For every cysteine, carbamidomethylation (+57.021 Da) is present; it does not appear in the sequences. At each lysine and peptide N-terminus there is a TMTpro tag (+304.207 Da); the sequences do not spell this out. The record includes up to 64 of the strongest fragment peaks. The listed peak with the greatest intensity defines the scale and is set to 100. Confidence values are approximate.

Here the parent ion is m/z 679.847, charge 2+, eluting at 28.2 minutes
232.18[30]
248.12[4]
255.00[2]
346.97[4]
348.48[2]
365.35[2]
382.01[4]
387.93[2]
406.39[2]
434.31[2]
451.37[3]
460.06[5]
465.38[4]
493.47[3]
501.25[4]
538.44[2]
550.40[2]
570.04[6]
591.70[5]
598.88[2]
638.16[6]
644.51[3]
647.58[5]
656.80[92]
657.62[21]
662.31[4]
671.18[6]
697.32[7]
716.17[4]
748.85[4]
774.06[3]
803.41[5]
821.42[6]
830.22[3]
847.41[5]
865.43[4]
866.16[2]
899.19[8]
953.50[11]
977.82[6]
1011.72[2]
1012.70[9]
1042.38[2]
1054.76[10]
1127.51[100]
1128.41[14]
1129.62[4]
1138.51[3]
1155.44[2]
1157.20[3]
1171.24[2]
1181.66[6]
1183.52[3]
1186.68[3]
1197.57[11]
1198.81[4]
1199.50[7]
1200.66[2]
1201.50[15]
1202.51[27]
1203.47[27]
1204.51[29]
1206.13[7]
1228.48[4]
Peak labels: 1127.51 -> b7+, 232.18 -> y2+, 1128.41 -> b7+ 13C, 953.50 -> y8+, 1012.70 -> b6+, 899.19 -> b5+, 465.38 -> a2+, 493.47 -> b2+, 406.39 -> b1+
First choice: TSYT(fo)NLDGR
Match probability: 85%
Also possible: none of these 15%
PTMs: formylation on T4; Explained intensity: 31%; Backbone bonds with an ion: 5 of 8; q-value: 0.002; Species: Mus musculus; Observed mass: 1357.679 Da; Residues the ladder does not order: Y3-N5, G8-R9

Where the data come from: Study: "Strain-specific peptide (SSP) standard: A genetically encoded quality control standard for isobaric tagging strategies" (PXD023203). Sampled organism(s): Mus musculus. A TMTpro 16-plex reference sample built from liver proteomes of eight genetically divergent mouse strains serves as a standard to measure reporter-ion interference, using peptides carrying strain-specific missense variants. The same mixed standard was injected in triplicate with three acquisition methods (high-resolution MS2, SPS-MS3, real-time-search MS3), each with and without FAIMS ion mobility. Recorded for this sample: material: liver; mixed channels: liver from 8 mouse strains (129S1/SvImJ, A/J, C57BL/6J, CAST/EiJ, NOD/ShiLtJ, NZO/HlLtJ, PWK/PhJ, WSB/EiJ). The sample was digested using trypsin. Setup: Orbitrap Eclipse, CID. Fragment masses are of low resolution, good to about 0.5 m/z.